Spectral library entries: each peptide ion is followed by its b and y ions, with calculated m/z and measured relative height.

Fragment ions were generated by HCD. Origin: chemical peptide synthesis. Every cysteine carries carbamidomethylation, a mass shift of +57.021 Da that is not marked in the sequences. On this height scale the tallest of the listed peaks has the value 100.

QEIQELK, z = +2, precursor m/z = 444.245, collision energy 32
Masse 147.1128, Int. 95 "y1"; Masse 258.1085, Int. 44 "b2"; Masse 259.1526, Int. 2 "y4^2"; Masse 260.1969, Int. 100 "y2"; Masse 315.6947, Int. 14 "y5^2"; Masse 371.1925, Int. 40 "b3"; Masse 389.2395, Int. 40 "y3"; Masse 517.2980, Int. 78 "y4"; Masse 628.2937, Int. 2 "b5"; Masse 630.3821, Int. 72 "y5";
Masse 759.4247, Int. 14 "y6"

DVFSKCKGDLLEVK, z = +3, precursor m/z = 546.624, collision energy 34
Masse 147.1128, Int. 59 "y1"; Masse 215.1026, Int. 59 "b2"; Masse 246.1812, Int. 81 "y2"; Masse 362.1711, Int. 7 "b3"; Masse 375.2238, Int. 11 "y3"; Masse 488.3079, Int. 11 "y4"; Masse 519.2397, Int. 4 "b9^2"; Masse 531.2866, Int. 15 "y9^2"; Masse 595.3341, Int. 22 "y10^2"; Masse 601.3920, Int. 11 "y5";
Masse 638.8501, Int. 52 "y11^2"; Masse 712.3843, Int. 100 "y12^2"; Masse 716.4189, Int. 4 "y6"; Masse 773.4404, Int. 19 "y7"; Masse 901.5353, Int. 7 "y8"; Masse 1061.5659, Int. 11 "y9"

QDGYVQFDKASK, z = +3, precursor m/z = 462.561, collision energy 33
Masse 147.1128, Int. 15 "y1"; Masse 217.1421, Int. 2 "y4^2"; Masse 234.1448, Int. 23 "y2"; Masse 244.0928, Int. 6 "b2"; Masse 301.1143, Int. 6 "b3"; Masse 305.1819, Int. 27 "y3"; Masse 348.1898, Int. 11 "y6^2"; Masse 412.2191, Int. 18 "y7^2"; Masse 433.2769, Int. 32 "y4"; Masse 461.7533, Int. 41 "y8^2";
Masse 464.1776, Int. 7 "b4"; Masse 543.2849, Int. 8 "y9^2"; Masse 548.3038, Int. 34 "y5"; Masse 563.2460, Int. 2 "b5"; Masse 571.7957, Int. 12 "y10^2"; Masse 629.3091, Int. 7 "y11^2"; Masse 695.3723, Int. 100 "y6"; Masse 823.4308, Int. 31 "y7"; Masse 922.4993, Int. 13 "y8"

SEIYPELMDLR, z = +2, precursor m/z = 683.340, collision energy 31
Masse 175.1190, Int. 4 "y1"; Masse 217.0819, Int. 55 "b2"; Masse 288.2030, Int. 25 "y2"; Masse 330.1660, Int. 30 "b3"; Masse 403.2299, Int. 1 "y3"; Masse 437.2286, Int. 15 "y7^2"; Masse 493.2293, Int. 2 "b4"; Masse 518.7603, Int. 5 "y8^2"; Masse 534.2704, Int. 3 "y4"; Masse 647.3545, Int. 10 "y5";
Masse 776.3971, Int. 7 "y6"; Masse 873.4499, Int. 100 "y7"; Masse 1036.5132, Int. 29 "y8"; Masse 1149.5973, Int. 8 "y9"

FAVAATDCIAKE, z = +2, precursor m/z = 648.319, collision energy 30
Masse 219.1128, Int. 100 "b2"; Masse 276.1554, Int. 15 "y2"; Masse 318.1812, Int. 40 "b3"; Masse 347.1925, Int. 12 "y3"; Masse 389.2183, Int. 11 "b4"; Masse 620.3073, Int. 12 "y5"; Masse 735.3342, Int. 10 "y6"; Masse 836.3818, Int. 33 "y7"; Masse 907.4189, Int. 53 "y8"; Masse 978.4561, Int. 82 "y9";
Masse 1077.5245, Int. 33 "y10"; Masse 1148.5769, Int. 10 "b11"

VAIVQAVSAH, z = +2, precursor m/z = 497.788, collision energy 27
Masse 156.0768, Int. 20 "y1"; Masse 171.1128, Int. 50 "b2"; Masse 227.1139, Int. 7 "y2"; Masse 284.1969, Int. 63 "b3"; Masse 306.6586, Int. 9 "y6^2"; Masse 314.1459, Int. 26 "y3"; Masse 356.1928, Int. 15 "y7^2"; Masse 383.2653, Int. 12 "b4"; Masse 412.7349, Int. 19 "y8^2"; Masse 413.2143, Int. 22 "y4";
Masse 448.2534, Int. 4 "y9^2"; Masse 484.2514, Int. 52 "y5"; Masse 511.3239, Int. 6 "b5"; Masse 582.3610, Int. 6 "b6"; Masse 612.3100, Int. 84 "y6"; Masse 681.4294, Int. 2 "b7"; Masse 711.3784, Int. 100 "y7"; Masse 824.4625, Int. 44 "y8"; Masse 895.4996, Int. 17 "y9"

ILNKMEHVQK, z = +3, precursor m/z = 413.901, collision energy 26
Masse 147.1128, Int. 19 "y1"; Masse 227.1754, Int. 12 "b2"; Masse 275.1714, Int. 8 "y2"; Masse 374.2398, Int. 8 "y3"; Masse 433.7313, Int. 4 "b7^2"; Masse 450.2420, Int. 12 "y7^2"; Masse 483.2655, Int. 3 "b8^2"; Masse 507.2635, Int. 80 "y8^2"; Masse 511.2987, Int. 8 "y4"; Masse 563.8055, Int. 100 "y9^2";
Masse 640.3413, Int. 10 "y5"; Masse 771.3818, Int. 28 "y6"; Masse 899.4767, Int. 6 "y7"

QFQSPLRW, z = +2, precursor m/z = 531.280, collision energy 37
Masse 205.0972, Int. 75 "y1"; Masse 276.1343, Int. 20 "b2"; Masse 286.1712, Int. 13 "y4^2"; Masse 361.1983, Int. 16 "y2"; Masse 404.1928, Int. 4 "b3"; Masse 429.2350, Int. 28 "b7^2"; Masse 474.2823, Int. 26 "y3"; Masse 571.3351, Int. 95 "y4"; Masse 658.3671, Int. 100 "y5"; Masse 786.4257, Int. 78 "y6";
Masse 933.4941, Int. 13 "y7"

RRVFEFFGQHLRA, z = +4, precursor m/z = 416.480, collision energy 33
Masse 157.1084, Int. 8 "b2^2"; Masse 246.1561, Int. 20 "y2"; Masse 248.6532, Int. 55 "y4^2"; Masse 280.1768, Int. 8 "b4^2"; Masse 341.1932, Int. 8 "y6^2"; Masse 344.6981, Int. 100 "b5^2"; Masse 359.2401, Int. 89 "y3"; Masse 414.7274, Int. 10 "y7^2"; Masse 418.2323, Int. 91 "b6^2"; Masse 435.5598, Int. 4 "b10^3";
Masse 488.2616, Int. 4 "y8^2"; Masse 491.7665, Int. 30 "b7^2"; Masse 496.2990, Int. 83 "y4"; Masse 520.2772, Int. 79 "b8^2"; Masse 584.3065, Int. 50 "b9^2"; Masse 624.3576, Int. 11 "y5"; Masse 681.3791, Int. 19 "y6"; Masse 688.3889, Int. 5 "b5"; Masse 828.4475, Int. 5 "y7"; Masse 835.4573, Int. 3 "b6"

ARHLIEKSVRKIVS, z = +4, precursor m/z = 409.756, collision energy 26
Masse 106.0499, Int. 50 "y1"; Masse 183.1059, Int. 9 "b3^2"; Masse 205.1183, Int. 9 "y2"; Masse 228.1455, Int. 6 "b2"; Masse 239.6479, Int. 16 "b4^2"; Masse 296.1899, Int. 12 "b5^2"; Masse 360.7112, Int. 12 "b6^2"; Masse 365.2044, Int. 75 "b3"; Masse 386.9117, Int. 3 "y10^3"; Masse 394.7531, Int. 6 "y7^2";
Masse 424.6064, Int. 19 "y11^3"; Masse 424.7587, Int. 6 "b7^2"; Masse 440.2737, Int. 9 "b11^3"; Masse 458.8005, Int. 19 "y8^2"; Masse 470.2927, Int. 3 "y12^3"; Masse 477.9684, Int. 47 "b12^3"; Masse 478.2885, Int. 72 "b4"; Masse 510.9912, Int. 100 "b13^3"; Masse 523.3218, Int. 72 "y9^2"; Masse 579.8639, Int. 47 "y10^2";
Masse 591.3726, Int. 3 "b5"; Masse 636.4059, Int. 9 "y11^2"; Masse 659.9069, Int. 6 "b11^2"; Masse 716.4490, Int. 6 "b12^2"; Masse 720.4152, Int. 6 "b6"; Masse 788.4988, Int. 6 "y7"